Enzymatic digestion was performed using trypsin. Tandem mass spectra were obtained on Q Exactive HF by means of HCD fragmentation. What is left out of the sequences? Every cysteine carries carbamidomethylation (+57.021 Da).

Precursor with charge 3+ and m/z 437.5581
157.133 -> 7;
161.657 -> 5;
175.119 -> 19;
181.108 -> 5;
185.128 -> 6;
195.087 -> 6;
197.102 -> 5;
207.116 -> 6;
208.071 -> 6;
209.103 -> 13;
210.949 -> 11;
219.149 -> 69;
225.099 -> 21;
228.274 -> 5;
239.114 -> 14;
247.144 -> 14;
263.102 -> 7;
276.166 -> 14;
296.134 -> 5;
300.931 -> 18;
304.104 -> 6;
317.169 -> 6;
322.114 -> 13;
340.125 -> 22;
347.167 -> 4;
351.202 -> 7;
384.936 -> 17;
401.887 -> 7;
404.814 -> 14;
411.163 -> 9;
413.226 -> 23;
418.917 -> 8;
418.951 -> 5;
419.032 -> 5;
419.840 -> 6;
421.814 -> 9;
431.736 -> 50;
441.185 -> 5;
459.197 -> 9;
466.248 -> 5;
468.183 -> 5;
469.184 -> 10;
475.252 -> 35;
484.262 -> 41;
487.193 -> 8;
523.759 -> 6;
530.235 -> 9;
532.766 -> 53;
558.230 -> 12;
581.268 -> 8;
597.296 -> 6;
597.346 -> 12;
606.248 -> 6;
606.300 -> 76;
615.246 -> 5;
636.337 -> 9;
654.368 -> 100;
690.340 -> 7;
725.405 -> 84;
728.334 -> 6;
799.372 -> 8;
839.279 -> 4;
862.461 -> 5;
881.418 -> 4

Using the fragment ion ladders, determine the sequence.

Precursor (3+) at m/z 437.5581: neutral mass 1309.652 Da.

y series | from C-terminus | start H2O + H+ (19.018):
y1 175.119: +156.101 = R
y2 276.166: +101.047 = T
y3 413.226: +137.060 = H
y4 484.262: +71.036 = A
y5 597.346: +113.084 = L/I
y6 654.368: +57.022 = G
y7 725.405: +71.037 = A
y8 862.461: +137.056 = H
Subtracting the last y ion from MH+: 448.20 = unidentified residues

That gives {448.20}HAGLAHTR; these steps do not settle the rest. I and L are not distinguished.

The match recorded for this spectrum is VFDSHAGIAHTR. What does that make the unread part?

448.20 = VFDS (calculated 448.196)
Whole peptide: calculated 1309.653 Da, measured 1309.652.

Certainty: secure, 99%
Annotated peaks: 157.13 (IA-CO internal); 175.12 (y1); 181.11 (HA-CO internal); 185.13 (IA internal); 197.10 (SH-CO internal); 207.12 (y3++); 209.10 (HA internal); 219.15 (a2); 225.10 (SH internal); 239.11 (HT internal); 247.14 (b2); 263.10 (FD internal); 276.17 (y2); 296.13 (SHA internal); 317.17 (y9+++); 322.11 (DSH-H2O internal); 340.13 (DSH internal); 411.16 (DSHA internal); 413.23 (y3); 431.74 (y8++); 466.25 (y4-H2O); 475.25 (y9++); 484.26 (y4); 487.19 (FDSH internal); 523.76 (y10-H2O++); 532.77 (y10++); 597.30 (y11-H2O++); 597.35 (y5); 606.30 (y11++); 654.37 (y6); 725.41 (y7); 862.46 (y8)